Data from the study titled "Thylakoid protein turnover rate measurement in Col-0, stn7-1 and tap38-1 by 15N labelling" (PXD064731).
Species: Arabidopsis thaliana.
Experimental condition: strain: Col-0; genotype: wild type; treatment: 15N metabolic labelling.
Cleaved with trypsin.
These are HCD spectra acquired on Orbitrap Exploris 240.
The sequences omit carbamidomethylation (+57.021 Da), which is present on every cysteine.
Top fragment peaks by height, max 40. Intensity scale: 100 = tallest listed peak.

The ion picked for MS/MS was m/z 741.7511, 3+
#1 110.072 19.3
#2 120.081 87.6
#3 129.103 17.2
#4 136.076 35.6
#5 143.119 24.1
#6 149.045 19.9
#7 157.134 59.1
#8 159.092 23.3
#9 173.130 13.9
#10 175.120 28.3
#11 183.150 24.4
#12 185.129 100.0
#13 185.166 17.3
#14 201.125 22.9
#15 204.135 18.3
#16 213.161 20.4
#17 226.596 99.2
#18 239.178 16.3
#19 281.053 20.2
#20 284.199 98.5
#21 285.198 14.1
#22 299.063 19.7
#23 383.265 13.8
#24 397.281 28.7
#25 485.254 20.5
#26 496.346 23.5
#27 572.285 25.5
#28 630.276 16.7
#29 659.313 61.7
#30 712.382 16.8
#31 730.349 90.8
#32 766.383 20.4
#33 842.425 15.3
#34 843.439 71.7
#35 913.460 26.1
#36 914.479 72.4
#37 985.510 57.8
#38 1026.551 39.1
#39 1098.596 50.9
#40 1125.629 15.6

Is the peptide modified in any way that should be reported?
No, there is none to report.

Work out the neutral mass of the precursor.
The value is 2222.231 Da, the product of (m/z − 1.00728) and 3.

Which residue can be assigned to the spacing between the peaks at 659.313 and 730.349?
Here the gap is 71.036, a match for alanine (A) with its residue mass of 71.037.

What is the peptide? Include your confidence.
ALVIVEDTNAVLAALASSFYR 0.90

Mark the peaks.
175.12 -> y1, 485.25 -> y3, 572.29 -> y4, 659.31 -> y5, 730.35 -> y6, 843.44 -> y7, 914.48 -> y8, 985.51 -> y9, 1098.60 -> y10, 185.13 -> b2, 284.20 -> b3, 397.28 -> b4, 496.35 -> b5, 1026.55 -> b10, 1125.63 -> b11, 157.13 -> a2, 185.17 -> internal LV-CO, 213.16 -> internal LV, 120.08 -> F immonium, 136.08 -> Y immonium

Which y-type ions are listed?
y1, y3, y4, y5, y6, y7, y8, y9 and y10.

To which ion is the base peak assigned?
mz=185.129; ion=b2; description=the first 2 residues (AL), charge 1+